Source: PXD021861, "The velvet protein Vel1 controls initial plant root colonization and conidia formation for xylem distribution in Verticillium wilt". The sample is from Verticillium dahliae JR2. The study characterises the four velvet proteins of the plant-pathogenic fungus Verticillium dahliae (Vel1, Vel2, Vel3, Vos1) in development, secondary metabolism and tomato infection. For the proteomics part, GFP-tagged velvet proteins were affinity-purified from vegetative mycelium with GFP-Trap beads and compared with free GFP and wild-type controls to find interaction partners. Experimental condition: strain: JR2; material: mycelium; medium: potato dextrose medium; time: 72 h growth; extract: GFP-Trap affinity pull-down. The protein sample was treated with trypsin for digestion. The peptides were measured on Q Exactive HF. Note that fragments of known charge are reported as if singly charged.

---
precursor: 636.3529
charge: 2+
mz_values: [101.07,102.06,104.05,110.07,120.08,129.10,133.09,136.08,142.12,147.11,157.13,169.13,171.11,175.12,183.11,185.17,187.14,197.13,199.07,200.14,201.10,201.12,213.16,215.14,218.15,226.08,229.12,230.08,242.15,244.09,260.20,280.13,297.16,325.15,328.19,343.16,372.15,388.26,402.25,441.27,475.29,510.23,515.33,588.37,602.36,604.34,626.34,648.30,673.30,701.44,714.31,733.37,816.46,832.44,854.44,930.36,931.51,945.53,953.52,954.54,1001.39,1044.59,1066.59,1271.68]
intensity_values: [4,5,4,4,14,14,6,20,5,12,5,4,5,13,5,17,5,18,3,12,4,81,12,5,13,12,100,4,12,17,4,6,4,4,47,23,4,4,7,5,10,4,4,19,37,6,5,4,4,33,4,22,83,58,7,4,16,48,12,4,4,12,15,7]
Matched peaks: 175.12 is y1 +R, 402.25 is y4 +GGL, 515.33 is y5 +I, 602.36 is y6 +S, 701.44 is y7 +V, 816.46 is y8 +D, 229.12 is b2 +LD, 343.16 is b3 +N, 325.15 is b3-H2O, 201.12 is a2, 328.19 is internal-IDV
Peptide call: LDNIDVSIGGLR
Assignment confidence: confident
Error: +2.5 ppm
Intensity explained: 45%
Backbone bonds with an ion: 8 of 11
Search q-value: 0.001
Source protein: ABC transporter domain-containing protein (BJF96_g3007, A0A2J8C9X3)
Residues: 199-210